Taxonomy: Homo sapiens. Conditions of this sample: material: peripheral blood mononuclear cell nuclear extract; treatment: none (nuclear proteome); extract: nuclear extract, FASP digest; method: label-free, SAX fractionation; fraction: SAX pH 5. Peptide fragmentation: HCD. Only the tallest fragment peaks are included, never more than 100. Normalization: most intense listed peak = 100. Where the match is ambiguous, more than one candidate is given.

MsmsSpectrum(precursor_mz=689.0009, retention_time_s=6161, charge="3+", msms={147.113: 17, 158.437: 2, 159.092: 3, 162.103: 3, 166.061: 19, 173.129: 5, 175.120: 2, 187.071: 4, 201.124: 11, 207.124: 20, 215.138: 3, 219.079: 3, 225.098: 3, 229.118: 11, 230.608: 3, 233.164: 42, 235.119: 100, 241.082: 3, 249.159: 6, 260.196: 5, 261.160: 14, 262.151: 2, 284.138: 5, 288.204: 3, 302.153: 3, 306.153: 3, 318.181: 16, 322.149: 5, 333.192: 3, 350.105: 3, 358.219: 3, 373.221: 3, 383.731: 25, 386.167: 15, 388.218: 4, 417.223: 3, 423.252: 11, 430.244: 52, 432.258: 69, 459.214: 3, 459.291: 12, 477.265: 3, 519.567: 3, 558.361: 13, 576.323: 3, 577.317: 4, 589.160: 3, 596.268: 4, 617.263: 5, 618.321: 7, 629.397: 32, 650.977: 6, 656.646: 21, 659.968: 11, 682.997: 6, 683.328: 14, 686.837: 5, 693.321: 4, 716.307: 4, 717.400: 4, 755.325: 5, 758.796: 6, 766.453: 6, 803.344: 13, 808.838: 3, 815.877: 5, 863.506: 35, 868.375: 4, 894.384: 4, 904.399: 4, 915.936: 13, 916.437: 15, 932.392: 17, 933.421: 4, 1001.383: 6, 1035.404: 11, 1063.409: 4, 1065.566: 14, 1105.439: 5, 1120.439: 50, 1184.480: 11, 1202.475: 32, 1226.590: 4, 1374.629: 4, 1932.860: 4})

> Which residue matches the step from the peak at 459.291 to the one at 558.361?
The spacing of 99.070 matches valine (V), whose residue mass is 99.068.

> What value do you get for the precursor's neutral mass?
2063.981 Da [(m/z − 1.00728) × 3].

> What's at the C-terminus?
Lysine, K.

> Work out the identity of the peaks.
- 147.113: y1+
- 260.196: y2+
- 459.291: y5+
- 558.361: y6+
- 629.397: y7+
- 766.453: y8+
- 383.731: y8++
- 863.506: y9+
- 432.258: y9++
- 1065.566: y11+
- 686.837: y13++
- 815.877: y15++
- 915.936: y17++
- 656.646: y18+++
- 235.119: b2+
- 322.149: b3+
- 693.321: b6+
- 1202.475: b10+
- 417.223: b4-H2O+
- 894.384: b17-H2O++
- 207.124: a2+
- 682.997: prec-H2O+++
- 683.328: prec-NH3+++
- 173.129: SL-CO internal
- 201.124: SL internal
- 225.098: HS internal
- 306.153: PHA internal
- 916.437: y17++ M+1

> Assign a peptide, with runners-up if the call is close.
PHSLEEFC(+57.02)SDPHAVAGALK
Confidence: 0.99